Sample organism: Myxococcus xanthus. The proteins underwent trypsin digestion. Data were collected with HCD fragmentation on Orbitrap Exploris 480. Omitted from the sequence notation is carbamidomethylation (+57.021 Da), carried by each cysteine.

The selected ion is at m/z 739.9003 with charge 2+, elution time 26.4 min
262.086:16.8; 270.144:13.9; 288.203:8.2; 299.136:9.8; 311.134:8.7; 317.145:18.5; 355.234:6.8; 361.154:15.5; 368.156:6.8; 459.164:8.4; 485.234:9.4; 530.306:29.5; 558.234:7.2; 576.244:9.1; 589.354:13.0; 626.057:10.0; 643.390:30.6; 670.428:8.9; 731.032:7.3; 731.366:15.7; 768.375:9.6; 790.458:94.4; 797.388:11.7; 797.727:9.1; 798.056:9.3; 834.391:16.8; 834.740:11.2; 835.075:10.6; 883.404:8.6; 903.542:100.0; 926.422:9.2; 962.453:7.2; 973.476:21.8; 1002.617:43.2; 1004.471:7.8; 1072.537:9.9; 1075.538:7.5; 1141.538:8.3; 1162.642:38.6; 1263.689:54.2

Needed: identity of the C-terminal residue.
Arginine (R).

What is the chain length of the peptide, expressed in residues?
A total of 12 residues.

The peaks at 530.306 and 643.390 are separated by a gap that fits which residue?
The residue mass of leucine or isoleucine (L/I) is 113.084, which matches the gap of 113.084.

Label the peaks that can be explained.
288.203: y2 | 530.306: y4 | 643.390: y5 | 790.458: y6 | 903.542: y7 | 1002.617: y8 | 1162.642: y9 | 1263.689: y10 | 317.145: b3 | 576.244: b5 | 299.136: b3-H2O | 459.164: b4-H2O | 558.234: b5-H2O | 262.086: int TC | 361.154: int TCV

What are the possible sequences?
SQTCVIFINQIR
Confidence: fairly confident, 90%

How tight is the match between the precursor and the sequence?
m/z calculated: 739.8928. Resulting error: +10.1 ppm.